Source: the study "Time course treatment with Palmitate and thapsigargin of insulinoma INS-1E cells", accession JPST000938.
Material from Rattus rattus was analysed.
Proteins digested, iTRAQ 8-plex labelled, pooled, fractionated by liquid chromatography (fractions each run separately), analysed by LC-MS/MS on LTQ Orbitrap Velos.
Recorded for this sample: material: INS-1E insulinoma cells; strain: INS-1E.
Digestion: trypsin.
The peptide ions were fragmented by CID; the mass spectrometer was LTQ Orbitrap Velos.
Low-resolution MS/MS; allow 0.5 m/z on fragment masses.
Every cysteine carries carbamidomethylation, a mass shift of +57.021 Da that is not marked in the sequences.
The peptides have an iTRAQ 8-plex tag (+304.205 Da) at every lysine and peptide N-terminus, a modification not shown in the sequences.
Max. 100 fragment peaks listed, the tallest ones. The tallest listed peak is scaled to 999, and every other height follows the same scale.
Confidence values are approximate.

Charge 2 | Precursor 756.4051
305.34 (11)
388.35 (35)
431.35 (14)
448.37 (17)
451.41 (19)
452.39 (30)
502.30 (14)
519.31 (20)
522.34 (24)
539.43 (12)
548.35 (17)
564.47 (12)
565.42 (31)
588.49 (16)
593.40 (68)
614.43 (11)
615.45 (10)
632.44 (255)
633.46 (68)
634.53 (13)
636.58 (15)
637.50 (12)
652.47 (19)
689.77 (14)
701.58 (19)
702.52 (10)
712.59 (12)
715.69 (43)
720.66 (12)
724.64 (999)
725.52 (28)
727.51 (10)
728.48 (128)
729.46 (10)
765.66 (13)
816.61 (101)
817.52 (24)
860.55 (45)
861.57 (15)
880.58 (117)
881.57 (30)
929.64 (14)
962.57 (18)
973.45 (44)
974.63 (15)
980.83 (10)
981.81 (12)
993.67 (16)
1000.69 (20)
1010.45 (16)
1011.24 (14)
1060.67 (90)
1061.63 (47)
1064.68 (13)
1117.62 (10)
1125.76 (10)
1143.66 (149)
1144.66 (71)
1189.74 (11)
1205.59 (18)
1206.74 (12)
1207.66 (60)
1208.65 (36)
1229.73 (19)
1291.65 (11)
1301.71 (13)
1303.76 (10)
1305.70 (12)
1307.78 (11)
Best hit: M[Oxidation]SLIDLAGSER [0.99]
PTMs: oxidation on M1 | Precursor mass error: -0.8 ppm | Matched intensity: 22% | Neutral mass: 1510.796 Da
Peak annotations:
452.39	b1
632.44	y6
633.46	y6 iso1
860.55	y8
861.57	y8 iso1
880.58	b5
881.57	b5 iso1
1060.67	y10
1061.63	y10 iso1